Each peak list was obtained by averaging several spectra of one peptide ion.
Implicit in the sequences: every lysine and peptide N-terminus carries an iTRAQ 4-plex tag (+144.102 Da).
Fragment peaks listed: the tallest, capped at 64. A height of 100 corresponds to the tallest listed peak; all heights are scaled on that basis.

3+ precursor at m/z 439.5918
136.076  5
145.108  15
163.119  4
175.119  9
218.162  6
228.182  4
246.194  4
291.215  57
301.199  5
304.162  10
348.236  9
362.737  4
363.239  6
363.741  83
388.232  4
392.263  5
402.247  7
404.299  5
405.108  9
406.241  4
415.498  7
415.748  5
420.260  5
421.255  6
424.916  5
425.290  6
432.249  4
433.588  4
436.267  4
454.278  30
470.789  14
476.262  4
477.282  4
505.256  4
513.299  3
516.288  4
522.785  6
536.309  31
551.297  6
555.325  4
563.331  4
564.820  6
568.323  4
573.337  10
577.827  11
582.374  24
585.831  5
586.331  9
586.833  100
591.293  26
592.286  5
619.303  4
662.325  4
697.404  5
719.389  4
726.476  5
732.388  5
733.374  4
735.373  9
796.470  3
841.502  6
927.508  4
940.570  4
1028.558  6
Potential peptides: {"TMVDKYK": "very strong, 99%"}
Modified residues: only the fixed ones
Formula: C51[13C]9H101N12[15N]3O15S
Calculated monoisotopic mass: 1315.7535 Da
Cleavages seen: 6 of 6
Ions assigned:
y1+ 291.215
y2+ 454.278
y3+ 726.476
y3++ 363.741
y4+ 841.502
y4++ 421.255
y5+ 940.570
y5++ 470.789
y6++ 536.309
b3+ 476.262
b4+ 591.293
b5++ 432.249
y2-H2O+ 436.267
a1+ 218.162
p-H2O+++ 433.588
internal DK 388.232
internal DKY 551.297
Y immonium 136.076
tag ion 145.108
b4+ M+1 592.286

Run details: This sample is of Plasmodium falciparum origin. MS/MS fragmentation: HCD.